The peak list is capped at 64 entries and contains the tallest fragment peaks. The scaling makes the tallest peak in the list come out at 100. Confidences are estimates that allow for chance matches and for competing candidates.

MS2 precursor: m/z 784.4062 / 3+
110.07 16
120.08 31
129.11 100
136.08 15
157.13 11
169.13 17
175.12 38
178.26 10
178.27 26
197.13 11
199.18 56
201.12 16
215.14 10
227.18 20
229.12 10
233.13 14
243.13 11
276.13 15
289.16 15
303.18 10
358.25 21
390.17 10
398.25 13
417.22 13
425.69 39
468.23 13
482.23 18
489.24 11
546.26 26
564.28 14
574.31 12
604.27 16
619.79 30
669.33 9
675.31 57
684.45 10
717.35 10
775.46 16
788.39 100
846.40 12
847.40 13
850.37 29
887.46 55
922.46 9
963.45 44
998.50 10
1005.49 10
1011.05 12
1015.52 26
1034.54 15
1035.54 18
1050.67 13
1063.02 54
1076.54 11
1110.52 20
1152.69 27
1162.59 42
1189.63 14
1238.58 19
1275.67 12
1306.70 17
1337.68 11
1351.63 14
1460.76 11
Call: LLPVDSEHNAIFQVLEENQR - 0.99
Bonds covered: 12 of 19; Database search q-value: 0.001; Organism: Rhizobium etli; Neutral mass: 2350.197 Da
Interpreted peaks:
imm. H	110.07
imm. F	120.08
int PV-CO	169.13
y1	175.12
int PV	197.13
a2	199.18
int LE-CO	215.14
b2	227.18
int LE	243.13
int FQ	276.13
y2	303.18
y3	417.22
y4	546.26
y5	675.31
y6	788.39
y7	887.46
y8-NH3	998.50
y8	1015.52
y18^2+	1063.02
b10	1076.54
y9	1162.59
b11	1189.63
y10	1275.67
y12	1460.76

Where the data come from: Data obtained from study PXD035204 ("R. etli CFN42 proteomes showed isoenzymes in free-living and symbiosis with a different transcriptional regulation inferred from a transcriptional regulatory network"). Source organism: Rhizobium etli CFN 42. Experimental condition: strain: CFN42; material: free-living cells; setting: free-living culture; time: 6 h growth; medium: minimal medium with ammonium chloride and succinate. The peptides result from digestion with trypsin. Acquisition: HCD on LTQ.